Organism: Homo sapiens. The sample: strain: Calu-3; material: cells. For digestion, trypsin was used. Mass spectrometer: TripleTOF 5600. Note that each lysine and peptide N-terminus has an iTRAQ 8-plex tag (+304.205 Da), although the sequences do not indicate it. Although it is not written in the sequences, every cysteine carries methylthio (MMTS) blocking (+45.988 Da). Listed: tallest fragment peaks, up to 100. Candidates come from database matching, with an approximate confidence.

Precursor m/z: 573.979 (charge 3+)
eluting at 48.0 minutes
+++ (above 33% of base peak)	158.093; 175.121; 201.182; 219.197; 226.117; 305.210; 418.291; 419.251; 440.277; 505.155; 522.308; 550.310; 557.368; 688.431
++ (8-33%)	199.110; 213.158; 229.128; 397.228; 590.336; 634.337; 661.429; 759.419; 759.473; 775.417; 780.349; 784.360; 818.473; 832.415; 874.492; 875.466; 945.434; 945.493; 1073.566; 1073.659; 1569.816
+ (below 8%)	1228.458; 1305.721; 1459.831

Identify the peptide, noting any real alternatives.
NMPQADAMVLVAR
Assignment confidence: firm, 99%

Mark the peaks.
419.251 b1
175.121 y1
158.093 y1-NH3
522.308 a2
550.310 b2
557.368 y5
688.431 y6
229.128 y2-NH3
874.492 y8
759.473 y7
775.417 b4
1073.566 y10

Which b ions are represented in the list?
b1, b2 and b4.

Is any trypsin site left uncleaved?
It has none.

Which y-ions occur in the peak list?
y1, y5, y6, y7, y8 and y10.